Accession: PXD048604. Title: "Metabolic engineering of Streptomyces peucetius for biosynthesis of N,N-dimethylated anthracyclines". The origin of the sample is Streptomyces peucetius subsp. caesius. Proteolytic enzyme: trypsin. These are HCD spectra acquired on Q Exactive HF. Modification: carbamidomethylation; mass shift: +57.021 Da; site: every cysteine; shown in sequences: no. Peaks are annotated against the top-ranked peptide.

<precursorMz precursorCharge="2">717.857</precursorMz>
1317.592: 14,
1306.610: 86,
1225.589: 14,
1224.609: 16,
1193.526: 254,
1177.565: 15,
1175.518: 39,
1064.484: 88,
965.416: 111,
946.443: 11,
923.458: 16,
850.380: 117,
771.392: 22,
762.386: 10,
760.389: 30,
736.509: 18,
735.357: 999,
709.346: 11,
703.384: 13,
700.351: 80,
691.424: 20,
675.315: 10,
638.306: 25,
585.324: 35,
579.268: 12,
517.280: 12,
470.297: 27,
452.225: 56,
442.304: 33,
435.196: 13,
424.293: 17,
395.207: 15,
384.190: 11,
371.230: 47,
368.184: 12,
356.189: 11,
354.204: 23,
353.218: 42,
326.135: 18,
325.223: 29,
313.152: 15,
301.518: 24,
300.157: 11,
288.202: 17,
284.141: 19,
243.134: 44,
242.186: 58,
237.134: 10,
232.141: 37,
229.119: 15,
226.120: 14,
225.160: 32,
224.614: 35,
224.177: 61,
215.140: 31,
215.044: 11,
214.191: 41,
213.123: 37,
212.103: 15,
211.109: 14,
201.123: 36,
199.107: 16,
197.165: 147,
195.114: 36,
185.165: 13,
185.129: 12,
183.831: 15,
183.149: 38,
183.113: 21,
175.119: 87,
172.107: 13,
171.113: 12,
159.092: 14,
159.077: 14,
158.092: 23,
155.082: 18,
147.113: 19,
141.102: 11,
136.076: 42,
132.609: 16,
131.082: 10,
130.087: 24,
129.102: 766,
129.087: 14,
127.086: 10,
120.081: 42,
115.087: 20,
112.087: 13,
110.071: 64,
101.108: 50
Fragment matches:
y_1: 175.119
y_2: 232.141
y_3: 395.207
y_4: 452.225
y_5: 638.306
y_6: 735.357
y_6²⁺: 368.184
y_7: 850.380
y_8: 965.416
y_9: 1064.484
y_10: 1193.526
y_11: 1306.610
b_2: 242.186
b_3: 371.230
b_4: 470.297
b_5: 585.324
b_6: 700.351
y_1-NH3: 158.092
y_4-NH3: 435.196
y_10-H2O: 1175.518
b_2-H2O: 224.177
b_2-NH3: 225.160
b_3-H2O: 353.218
b_3-NH3: 354.204
a_1: 101.108
a_2: 214.191
a_4: 442.304
precursor-NH3²⁺: 709.346
internal EV-CO: 201.123
internal EV-H2O: 211.109
internal LE-CO: 215.140
internal EV: 229.119
internal LE: 243.134
internal PW: 284.141
immonium R-NH3: 112.087
immonium Y: 136.076
immonium W: 159.092
Candidate: KLEVDDPWGYGR
ID confidence: 50%
Also possible: KIEVDDPWGYGR - 50%
Mass alone cannot separate the I and L versions.
Precursor neutral mass: 1433.699 Da